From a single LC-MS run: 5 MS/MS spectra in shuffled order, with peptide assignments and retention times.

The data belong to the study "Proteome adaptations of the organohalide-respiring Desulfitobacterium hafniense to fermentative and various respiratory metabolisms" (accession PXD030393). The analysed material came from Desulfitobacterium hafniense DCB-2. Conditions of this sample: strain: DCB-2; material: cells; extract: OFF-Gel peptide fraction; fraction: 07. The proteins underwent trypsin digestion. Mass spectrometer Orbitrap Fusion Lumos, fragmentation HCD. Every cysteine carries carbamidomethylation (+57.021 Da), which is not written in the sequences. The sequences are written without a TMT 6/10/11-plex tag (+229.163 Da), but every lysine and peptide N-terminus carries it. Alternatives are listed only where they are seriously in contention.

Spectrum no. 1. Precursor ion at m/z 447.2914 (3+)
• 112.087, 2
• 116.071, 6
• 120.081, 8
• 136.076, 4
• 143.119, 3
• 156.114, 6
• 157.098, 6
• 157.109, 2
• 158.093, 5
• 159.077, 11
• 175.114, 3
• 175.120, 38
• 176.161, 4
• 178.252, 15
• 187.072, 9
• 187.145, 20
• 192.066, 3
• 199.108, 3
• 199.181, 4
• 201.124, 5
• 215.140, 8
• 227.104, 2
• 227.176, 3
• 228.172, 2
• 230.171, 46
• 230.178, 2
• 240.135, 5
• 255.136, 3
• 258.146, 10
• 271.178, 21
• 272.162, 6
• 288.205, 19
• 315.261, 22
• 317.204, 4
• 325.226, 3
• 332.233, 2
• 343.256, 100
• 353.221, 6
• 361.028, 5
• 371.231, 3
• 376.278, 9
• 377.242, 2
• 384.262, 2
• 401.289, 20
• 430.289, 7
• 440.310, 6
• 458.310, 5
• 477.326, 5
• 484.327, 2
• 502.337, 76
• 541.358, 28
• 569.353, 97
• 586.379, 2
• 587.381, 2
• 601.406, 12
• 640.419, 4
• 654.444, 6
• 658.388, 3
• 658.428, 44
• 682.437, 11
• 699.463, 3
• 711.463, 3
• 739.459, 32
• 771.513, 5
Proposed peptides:
#1 LPELGVTILR (0.99)
Ion assignments: [(175.120, "y1+"), (288.205, "y2+"), (401.289, "y3+"), (502.337, "y4+"), (601.406, "y5+"), (658.428, "y6+"), (771.513, "y7+"), (343.256, "b1+"), (440.310, "b2+"), (569.353, "b3+"), (682.437, "b4+"), (739.459, "b5+"), (157.109, "y1-H2O+"), (158.093, "y1-NH3+"), (271.178, "y2-NH3+"), (384.262, "y3-NH3+"), (484.327, "y4-H2O+"), (640.419, "y6-H2O+"), (315.261, "a1+"), (541.358, "a3+"), (654.444, "a4+"), (711.463, "a5+"), (157.098, "int(GV)"), (187.145, "int(TI-CO)"), (199.108, "int(PE-CO)"), (199.181, "int(IL-CO)"), (201.124, "int(VT)"), (215.140, "int(TI)"), (227.104, "int(PE)"), (227.176, "int(IL)"), (240.135, "int(GVT-H2O)"), (258.146, "int(GVT)"), (371.231, "int(LGVT)"), (112.087, "Imm-R-NH3"), (230.171, "cleaved tag")]
Retention time: 109.1 min

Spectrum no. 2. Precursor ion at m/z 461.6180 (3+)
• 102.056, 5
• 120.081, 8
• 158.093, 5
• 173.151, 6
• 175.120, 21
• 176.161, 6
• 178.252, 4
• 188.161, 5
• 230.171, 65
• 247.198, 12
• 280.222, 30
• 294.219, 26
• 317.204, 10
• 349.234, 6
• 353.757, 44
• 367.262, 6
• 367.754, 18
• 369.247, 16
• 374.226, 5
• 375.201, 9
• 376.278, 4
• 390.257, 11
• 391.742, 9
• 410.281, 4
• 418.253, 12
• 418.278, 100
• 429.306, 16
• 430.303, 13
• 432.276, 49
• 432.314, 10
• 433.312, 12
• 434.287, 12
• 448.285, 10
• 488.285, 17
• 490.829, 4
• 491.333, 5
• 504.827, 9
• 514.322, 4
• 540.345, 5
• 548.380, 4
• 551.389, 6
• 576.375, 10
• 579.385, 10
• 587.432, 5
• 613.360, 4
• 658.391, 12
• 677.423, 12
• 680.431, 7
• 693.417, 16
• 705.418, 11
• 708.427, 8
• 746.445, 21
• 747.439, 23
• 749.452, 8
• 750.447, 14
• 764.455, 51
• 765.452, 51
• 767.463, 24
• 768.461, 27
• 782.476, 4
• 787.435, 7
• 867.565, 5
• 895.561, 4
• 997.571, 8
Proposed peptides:
#1 RPLEGILAER (0.99)
Ion assignments: [(175.120, "y1+"), (375.201, "y3+"), (488.285, "y4+"), (658.391, "y6+"), (787.435, "y7+"), (997.571, "y9+"), (782.476, "b5+"), (391.742, "b5++"), (895.561, "b6+"), (448.285, "b6++"), (504.827, "b7++"), (540.345, "b8++"), (158.093, "y1-NH3+"), (579.385, "b3-NH3+"), (708.427, "b4-NH3+"), (765.452, "b5-NH3+"), (867.565, "a6+"), (102.056, "Imm-E"), (230.171, "cleaved tag")]
Retention time: 74.9 min

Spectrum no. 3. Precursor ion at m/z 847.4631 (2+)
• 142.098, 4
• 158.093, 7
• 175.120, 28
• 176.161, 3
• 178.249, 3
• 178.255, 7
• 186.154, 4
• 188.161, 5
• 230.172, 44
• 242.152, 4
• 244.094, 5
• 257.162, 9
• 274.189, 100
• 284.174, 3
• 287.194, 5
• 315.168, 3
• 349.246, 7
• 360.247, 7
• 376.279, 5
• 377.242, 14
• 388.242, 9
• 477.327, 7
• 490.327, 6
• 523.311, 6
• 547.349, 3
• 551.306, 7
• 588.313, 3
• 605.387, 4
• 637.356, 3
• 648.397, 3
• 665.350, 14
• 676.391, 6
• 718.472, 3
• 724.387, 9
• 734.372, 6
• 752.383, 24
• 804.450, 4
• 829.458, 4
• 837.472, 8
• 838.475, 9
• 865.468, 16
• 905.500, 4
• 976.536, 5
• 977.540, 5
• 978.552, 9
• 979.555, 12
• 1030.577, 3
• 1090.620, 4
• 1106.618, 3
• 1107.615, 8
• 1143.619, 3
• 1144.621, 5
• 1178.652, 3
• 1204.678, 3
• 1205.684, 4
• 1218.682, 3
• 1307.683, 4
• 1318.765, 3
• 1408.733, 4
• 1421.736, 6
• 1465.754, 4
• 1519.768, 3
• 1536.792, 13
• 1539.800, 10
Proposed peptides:
#1 GTYNSIIQAAGDVR (0.99)
Ion assignments: [(175.120, "y1+"), (274.189, "y2+"), (588.313, "y6+"), (829.458, "y8+"), (1143.619, "y11+"), (287.194, "b1+"), (388.242, "b2+"), (551.306, "b3+"), (665.350, "b4+"), (752.383, "b5+"), (865.468, "b6+"), (978.552, "b7+"), (1106.618, "b8+"), (158.093, "y1-NH3+"), (257.162, "y2-NH3+"), (734.372, "b5-H2O+"), (360.247, "a2+"), (523.311, "a3+"), (637.356, "a4+"), (724.387, "a5+"), (837.472, "a6+"), (242.152, "int(IQ)"), (244.094, "int(AGD)"), (315.168, "int(NSI)"), (230.172, "cleaved tag")]
Retention time: 86.4 min

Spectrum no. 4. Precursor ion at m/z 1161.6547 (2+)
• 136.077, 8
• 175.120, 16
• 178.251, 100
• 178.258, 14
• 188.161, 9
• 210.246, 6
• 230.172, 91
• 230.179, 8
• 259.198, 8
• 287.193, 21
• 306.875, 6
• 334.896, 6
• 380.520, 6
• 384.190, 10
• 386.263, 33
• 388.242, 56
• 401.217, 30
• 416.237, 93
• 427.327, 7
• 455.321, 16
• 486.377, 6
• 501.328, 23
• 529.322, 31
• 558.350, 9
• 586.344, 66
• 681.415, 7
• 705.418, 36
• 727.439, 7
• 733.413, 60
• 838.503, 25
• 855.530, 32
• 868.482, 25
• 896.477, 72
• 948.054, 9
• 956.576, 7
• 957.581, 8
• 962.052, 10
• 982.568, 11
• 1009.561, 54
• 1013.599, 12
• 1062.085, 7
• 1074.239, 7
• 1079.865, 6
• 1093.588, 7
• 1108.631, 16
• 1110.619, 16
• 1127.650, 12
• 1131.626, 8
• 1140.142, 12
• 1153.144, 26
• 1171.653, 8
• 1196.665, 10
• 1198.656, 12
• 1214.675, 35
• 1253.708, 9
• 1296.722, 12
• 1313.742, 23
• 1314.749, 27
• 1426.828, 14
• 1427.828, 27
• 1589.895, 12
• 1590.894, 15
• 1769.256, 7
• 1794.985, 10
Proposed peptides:
#1 GELGFYIVSNGTPKPER (0.99)
Ion assignments: [(175.120, "y1+"), (401.217, "y3+"), (855.530, "y5+"), (956.576, "y6+"), (1013.599, "y7+"), (1127.650, "y8+"), (1214.675, "y9+"), (1313.742, "y10+"), (1426.828, "y11+"), (1589.895, "y12+"), (287.193, "b1+"), (416.237, "b2+"), (529.322, "b3+"), (586.344, "b4+"), (733.413, "b5+"), (896.477, "b6+"), (1009.561, "b7+"), (1108.631, "b8+"), (384.190, "y3-NH3+"), (838.503, "y5-NH3+"), (1110.619, "y8-NH3+"), (1196.665, "y9-H2O+"), (1296.722, "y10-NH3+"), (259.198, "a1+"), (388.242, "a2+"), (501.328, "a3+"), (558.350, "a4+"), (705.418, "a5+"), (868.482, "a6+"), (1153.144, "precursor-NH3++"), (427.327, "int(PK-CO)"), (455.321, "int(PK)"), (681.415, "int(PKPE)"), (136.077, "Imm-Y"), (230.172, "cleaved tag"), (957.581, "y6+ isotope"), (1314.749, "y10+ isotope"), (1590.894, "y12+ isotope")]
Retention time: 90.7 min

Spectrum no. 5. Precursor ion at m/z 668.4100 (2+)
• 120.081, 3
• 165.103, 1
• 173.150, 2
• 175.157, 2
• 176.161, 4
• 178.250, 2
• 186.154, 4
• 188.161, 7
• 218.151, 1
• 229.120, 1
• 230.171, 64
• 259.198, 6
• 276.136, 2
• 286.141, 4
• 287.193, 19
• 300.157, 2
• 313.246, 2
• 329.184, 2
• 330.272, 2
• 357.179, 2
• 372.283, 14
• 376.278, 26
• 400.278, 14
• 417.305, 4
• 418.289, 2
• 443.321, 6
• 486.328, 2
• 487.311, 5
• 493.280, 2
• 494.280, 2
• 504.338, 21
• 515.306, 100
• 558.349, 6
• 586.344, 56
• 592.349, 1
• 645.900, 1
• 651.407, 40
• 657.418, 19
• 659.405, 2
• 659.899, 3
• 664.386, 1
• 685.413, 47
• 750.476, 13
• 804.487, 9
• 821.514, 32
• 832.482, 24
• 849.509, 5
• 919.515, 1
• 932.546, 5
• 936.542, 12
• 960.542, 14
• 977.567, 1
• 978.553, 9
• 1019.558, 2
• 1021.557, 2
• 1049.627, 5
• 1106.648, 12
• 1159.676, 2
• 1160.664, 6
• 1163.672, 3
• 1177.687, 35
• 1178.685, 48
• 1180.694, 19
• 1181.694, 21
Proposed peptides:
#1 GLDAVFQK (0.99)
Ion assignments: [(376.278, "y1+"), (504.338, "y2+"), (651.407, "y3+"), (750.476, "y4+"), (821.514, "y5+"), (936.542, "y6+"), (1049.627, "y7+"), (287.193, "b1+"), (400.278, "b2+"), (515.306, "b3+"), (586.344, "b4+"), (685.413, "b5+"), (832.482, "b6+"), (960.542, "b7+"), (486.328, "y2-H2O+"), (804.487, "y5-NH3+"), (919.515, "y6-NH3+"), (259.198, "a1+"), (372.283, "a2+"), (487.311, "a3+"), (558.349, "a4+"), (657.418, "a5+"), (932.546, "a7+"), (659.405, "precursor-H2O++"), (659.899, "precursor-NH3++"), (229.120, "int(LD)"), (276.136, "int(FQ)"), (286.141, "int(DAV)"), (300.157, "int(LDA)"), (120.081, "Imm-F"), (230.171, "cleaved tag")]
Retention time: 91.0 min